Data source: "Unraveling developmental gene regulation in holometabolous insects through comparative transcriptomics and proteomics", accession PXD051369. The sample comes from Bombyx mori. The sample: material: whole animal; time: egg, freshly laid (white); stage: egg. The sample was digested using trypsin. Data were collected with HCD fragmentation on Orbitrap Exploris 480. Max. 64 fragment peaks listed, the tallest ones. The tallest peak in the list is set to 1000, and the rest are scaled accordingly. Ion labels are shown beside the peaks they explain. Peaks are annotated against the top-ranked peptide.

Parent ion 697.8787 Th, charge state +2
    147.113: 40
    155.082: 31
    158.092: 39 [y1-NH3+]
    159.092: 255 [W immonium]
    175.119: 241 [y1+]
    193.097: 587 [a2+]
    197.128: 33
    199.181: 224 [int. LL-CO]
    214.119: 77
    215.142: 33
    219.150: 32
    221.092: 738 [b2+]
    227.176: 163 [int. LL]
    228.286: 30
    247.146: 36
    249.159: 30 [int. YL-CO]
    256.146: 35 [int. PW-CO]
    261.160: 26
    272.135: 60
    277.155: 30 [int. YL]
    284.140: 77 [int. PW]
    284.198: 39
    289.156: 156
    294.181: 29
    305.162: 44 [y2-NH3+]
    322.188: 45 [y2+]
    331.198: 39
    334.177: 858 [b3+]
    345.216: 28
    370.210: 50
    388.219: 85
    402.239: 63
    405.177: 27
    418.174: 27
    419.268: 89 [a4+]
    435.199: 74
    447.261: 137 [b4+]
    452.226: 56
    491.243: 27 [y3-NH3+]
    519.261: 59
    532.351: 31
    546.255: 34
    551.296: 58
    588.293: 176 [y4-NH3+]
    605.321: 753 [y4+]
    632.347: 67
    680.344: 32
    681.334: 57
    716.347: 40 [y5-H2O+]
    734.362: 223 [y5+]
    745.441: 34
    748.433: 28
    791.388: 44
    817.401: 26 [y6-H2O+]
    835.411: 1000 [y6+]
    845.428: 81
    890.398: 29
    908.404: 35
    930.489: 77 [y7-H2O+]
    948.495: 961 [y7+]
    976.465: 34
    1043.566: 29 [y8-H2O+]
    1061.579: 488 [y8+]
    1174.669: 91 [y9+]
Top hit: GYLLLTEPWFR, probability 0.99
Share of listed intensity explained: 82%; Bonds covered: 8 of 10; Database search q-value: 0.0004; Observed mass: 1393.743 Da; Residues whose order the peaks leave open: G1-Y2, P8-W9